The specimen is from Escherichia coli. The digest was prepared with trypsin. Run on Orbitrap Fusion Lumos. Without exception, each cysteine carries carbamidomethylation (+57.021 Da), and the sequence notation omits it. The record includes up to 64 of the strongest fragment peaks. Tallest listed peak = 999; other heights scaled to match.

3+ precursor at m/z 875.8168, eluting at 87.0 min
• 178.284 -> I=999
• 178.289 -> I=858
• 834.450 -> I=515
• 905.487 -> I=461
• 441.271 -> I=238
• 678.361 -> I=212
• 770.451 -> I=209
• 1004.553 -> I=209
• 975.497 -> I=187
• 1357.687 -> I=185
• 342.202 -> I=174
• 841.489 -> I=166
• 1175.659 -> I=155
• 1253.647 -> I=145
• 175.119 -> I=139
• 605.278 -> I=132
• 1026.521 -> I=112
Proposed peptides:
#1 EGGNVSAGAIGLLGGVVGLVAGVSVM[+15.9949]AVR	0.90
PTMs: oxidation on M26 | Calculated mass: 2624.4320 Da | Error: -1.3 ppm | Share of listed intensity explained: 43% | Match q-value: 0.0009 | Protein's organism: Escherichia coli | Precursor neutral mass: 2624.429 Da | Residues the ladder does not order: E1-L12, L13-G15, V16-L19, G22-V23, S24-V28
Fragment annotation:
m/z 175.119: y1
m/z 678.361: y6
m/z 770.451: y8-CH4SO
m/z 834.450: y8
m/z 841.489: y9-CH4SO
m/z 905.487: y9
m/z 1004.553: y10
m/z 1026.521: b12
m/z 1253.647: b15